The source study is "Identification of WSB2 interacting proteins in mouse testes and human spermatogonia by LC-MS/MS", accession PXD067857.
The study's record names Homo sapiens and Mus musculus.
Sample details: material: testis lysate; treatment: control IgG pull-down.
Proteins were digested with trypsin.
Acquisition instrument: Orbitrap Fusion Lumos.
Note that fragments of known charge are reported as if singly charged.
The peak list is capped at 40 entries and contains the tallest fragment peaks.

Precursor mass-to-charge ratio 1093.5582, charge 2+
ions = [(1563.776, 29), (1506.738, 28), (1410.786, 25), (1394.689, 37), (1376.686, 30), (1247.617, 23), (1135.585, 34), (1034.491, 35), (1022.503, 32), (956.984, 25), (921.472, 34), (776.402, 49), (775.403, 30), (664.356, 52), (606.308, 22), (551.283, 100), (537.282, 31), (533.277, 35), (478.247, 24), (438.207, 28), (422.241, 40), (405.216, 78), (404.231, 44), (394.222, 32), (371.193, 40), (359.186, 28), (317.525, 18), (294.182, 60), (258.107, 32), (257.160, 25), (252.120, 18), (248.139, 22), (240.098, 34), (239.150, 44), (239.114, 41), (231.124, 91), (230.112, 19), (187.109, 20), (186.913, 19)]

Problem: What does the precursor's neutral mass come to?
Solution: M = (m/z − 1.00728) × 2 = 2185.102 Da.

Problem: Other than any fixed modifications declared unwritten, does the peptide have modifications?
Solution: No, none to report.

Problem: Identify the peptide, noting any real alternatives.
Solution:
1) QKHTQAVEELTEQLEQFK (0.99)

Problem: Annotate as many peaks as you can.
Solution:
  551.283 y4
  405.216 y3-NH3
  294.182 y2
  664.356 y5
  776.402 b7-NH3
  404.231 y3-H2O
  239.150 b2-H2O
  239.114 int HT
  371.193 int EQL
  422.241 y3
  1394.689 b12
  1034.491 b9-NH3
  533.277 y4-H2O
  921.472 y7
  240.098 int EQ-H2O
  1135.585 y9
  394.222 b3
  258.107 int EQ
  1022.503 y8
  1376.686 b12-H2O
  775.403 y6-NH3
  1563.776 y13
  438.207 int HTQA
  257.160 b2
  956.984 y16-NH3++
  478.247 b4-NH3
  1247.617 b11-H2O
  606.308 b5-NH3
  230.112 int TQ

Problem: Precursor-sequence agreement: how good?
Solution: theoretical_mz=1093.5580; error=+0.2 ppm.

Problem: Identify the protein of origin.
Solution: Myosin-11 (Myh11, O08638, Mus musculus), residues 1199 to 1216.